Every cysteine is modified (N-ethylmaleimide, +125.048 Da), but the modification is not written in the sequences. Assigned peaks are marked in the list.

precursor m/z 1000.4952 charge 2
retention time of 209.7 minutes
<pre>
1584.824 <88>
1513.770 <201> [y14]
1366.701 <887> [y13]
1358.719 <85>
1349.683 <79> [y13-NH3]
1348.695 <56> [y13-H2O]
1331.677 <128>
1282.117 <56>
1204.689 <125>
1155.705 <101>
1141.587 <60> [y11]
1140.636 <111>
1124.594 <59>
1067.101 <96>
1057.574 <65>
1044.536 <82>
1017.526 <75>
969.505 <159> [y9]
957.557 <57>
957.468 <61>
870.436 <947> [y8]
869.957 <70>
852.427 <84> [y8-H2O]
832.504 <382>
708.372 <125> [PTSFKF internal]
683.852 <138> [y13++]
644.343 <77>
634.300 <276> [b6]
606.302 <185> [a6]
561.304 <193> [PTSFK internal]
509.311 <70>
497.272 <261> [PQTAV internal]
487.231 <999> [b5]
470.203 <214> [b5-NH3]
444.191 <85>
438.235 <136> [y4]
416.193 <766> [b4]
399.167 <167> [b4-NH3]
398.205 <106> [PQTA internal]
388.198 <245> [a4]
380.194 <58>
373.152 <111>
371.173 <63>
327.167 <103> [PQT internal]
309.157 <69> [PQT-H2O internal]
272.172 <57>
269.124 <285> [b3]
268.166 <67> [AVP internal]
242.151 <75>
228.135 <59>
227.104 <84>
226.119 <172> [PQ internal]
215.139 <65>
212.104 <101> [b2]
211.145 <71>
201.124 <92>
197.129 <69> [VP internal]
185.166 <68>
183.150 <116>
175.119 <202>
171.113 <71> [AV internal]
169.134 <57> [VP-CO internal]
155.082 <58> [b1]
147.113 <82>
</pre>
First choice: (+26)-QGGFAFPQTAVPTSFKFGS, probability 0.90
Modified residues: an acetaldehyde adduct on the N-terminus | Precursor mass error: -4.1 ppm | Explained intensity: 70% | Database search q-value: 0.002 | Source protein: GH01576p (msk, Q86NK4) | Taxon: Drosophila melanogaster | Observed mass: 1998.976 Da | Order not shown by the fragments: P7-Q8, T9-A10, P12-F15, K16-S19

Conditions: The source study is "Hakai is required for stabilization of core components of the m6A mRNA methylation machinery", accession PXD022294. The sample under study is from Drosophila melanogaster. Recorded for this sample: strain: S2R+; material: cells; genotype: control knockdown (lacZ dsRNA). Proteolytic enzyme: trypsin. MS instrument: Q Exactive Plus | fragmentation: HCD.